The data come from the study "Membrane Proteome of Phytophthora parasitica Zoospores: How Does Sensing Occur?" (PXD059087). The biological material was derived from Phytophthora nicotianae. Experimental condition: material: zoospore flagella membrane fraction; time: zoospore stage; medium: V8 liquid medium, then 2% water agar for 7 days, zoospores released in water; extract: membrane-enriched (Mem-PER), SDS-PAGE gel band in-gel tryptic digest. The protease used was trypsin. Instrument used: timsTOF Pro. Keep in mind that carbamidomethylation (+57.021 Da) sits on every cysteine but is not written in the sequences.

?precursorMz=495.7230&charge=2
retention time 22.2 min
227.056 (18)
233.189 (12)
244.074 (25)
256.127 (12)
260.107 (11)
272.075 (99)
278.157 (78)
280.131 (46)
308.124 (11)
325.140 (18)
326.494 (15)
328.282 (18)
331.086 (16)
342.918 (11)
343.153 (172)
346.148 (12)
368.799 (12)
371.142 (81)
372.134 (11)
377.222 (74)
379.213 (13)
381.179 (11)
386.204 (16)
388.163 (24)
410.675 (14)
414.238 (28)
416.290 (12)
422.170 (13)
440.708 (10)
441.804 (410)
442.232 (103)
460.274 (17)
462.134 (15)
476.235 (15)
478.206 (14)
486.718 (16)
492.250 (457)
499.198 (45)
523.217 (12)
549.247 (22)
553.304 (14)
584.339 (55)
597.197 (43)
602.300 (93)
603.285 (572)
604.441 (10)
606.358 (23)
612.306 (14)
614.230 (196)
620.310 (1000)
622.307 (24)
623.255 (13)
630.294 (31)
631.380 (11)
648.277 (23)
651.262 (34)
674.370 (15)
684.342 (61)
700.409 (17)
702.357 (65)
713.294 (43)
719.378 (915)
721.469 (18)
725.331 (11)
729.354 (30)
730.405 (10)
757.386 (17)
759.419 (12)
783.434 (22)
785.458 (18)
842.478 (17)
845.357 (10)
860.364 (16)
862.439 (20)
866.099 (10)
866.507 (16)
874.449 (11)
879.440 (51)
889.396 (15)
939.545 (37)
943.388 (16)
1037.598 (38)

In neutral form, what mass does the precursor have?
The expression (m/z − 1.00728) × 2 evaluates to 989.431 Da.

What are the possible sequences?
[Gln->pyro-Glu]-QCVQDVMK
Reliability: confident

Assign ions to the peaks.
a(2)+ = 244.07, int(CV) = 260.11, b(2)+ = 272.08, y(2)+ = 278.16, b(3)+ = 371.14, y(3)+ = 377.22, int(VQDV) = 442.23, precursor-H2O++ = 486.72, y(4)+ = 492.25, b(4)+ = 499.20, b(5)-NH3+ = 597.20, y(5)-H2O+ = 602.30, y(5)-NH3+ = 603.29, b(5)+ = 614.23, y(5)+ = 620.31, y(6)-NH3+ = 702.36, b(6)+ = 713.29, y(6)+ = 719.38

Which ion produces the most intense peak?
m/z 620.310 = y(5)+; the last 5 residues (QDVMK), charge 1+.

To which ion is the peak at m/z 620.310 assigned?
m/z 620.310 is identified as y(5)+, representing the last 5 residues (QDVMK), charge 1+.

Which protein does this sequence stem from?
Elicitin protein SOL2C-D-E (AM587_10014424, W2GDH4), residues 43 to 50.